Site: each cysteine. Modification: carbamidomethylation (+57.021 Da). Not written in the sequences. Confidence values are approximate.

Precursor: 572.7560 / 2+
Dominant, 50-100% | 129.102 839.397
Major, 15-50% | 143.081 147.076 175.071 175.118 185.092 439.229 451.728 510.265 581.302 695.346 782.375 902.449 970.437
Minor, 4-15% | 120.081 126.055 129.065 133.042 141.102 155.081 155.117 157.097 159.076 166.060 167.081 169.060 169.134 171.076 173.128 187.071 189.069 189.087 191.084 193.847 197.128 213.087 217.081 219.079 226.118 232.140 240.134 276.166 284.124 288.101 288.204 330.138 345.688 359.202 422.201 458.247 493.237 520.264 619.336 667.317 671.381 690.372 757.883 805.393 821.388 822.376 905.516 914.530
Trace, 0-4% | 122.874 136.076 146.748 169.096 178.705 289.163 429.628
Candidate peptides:
1. SSMGSNAAYTR (99%)
Modified residues: none | Formula: C45H73N15O18S | Monoisotopic mass: 1143.4979 Da | Intensity explained: 45% | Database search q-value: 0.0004 | Neutral mass: 1143.497 Da
Peak labels: Imm-Y at 136.076; a2 at 147.076; b2 at 175.071; y1 at 175.118; int MG at 189.069; int SM-CO at 191.084; int SM at 219.079; y2 at 276.166; b3-H2O at 288.101; int GSNA at 330.138; y3-NH3 at 422.201; y3 at 439.229; y4-NH3 at 493.237; y4 at 510.265; y5 at 581.302; y6 at 695.346; y7 at 782.375; y8-H2O at 821.388; y8-NH3 at 822.376; y8 at 839.397; y9 at 970.437
Further peaks fit a co-eluting peptide: AAVPDAVGKCR, charge 2, m/z 572.30; its peaks: b2 at 143.081; y4 at 520.264; y5 at 619.336; y6 at 690.372; y7 at 805.393; y8 at 902.449

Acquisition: Species listed for the study: Homo sapiens and Doryteuthis pealeii. Proteins were digested with trypsin. Fragmentation was carried out by HCD, with Orbitrap Exploris 480 as the instrument.